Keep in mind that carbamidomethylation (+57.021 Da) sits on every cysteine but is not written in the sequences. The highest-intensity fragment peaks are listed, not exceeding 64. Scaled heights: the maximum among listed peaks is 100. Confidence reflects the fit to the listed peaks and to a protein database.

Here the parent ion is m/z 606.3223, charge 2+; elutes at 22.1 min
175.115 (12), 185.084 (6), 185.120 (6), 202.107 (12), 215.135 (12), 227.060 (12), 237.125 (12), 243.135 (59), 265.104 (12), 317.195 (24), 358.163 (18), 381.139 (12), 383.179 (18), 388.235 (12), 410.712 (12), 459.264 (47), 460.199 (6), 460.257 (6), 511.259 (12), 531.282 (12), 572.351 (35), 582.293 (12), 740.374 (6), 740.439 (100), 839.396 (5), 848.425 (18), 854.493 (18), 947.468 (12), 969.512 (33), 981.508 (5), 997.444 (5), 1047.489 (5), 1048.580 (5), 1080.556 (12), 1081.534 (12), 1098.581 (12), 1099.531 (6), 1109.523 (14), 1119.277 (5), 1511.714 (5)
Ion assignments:
- y3, 317.195
- y4, 388.235
- y5, 459.264
- y6, 572.351
- y8, 740.439
- y9, 854.493
- y10, 969.512
- b2, 243.135
- b3, 358.163
- y11-H2O, 1080.556
- y11-NH3, 1081.534
- a2, 215.135
Sequence: IEDNPALAAAAR (confidence 0.99)
Formula: C51H86N16O18; Calculated monoisotopic mass: 1210.6306 Da; Matched intensity: 59%; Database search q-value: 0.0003; Neutral mass: 1210.630 Da

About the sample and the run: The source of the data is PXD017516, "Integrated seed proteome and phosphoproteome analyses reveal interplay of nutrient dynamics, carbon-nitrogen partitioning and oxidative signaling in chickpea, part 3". Organism: Cicer arietinum. Proteins were subjected to digestion with trypsin. The experiment used TripleTOF 6600 as its mass spectrometer.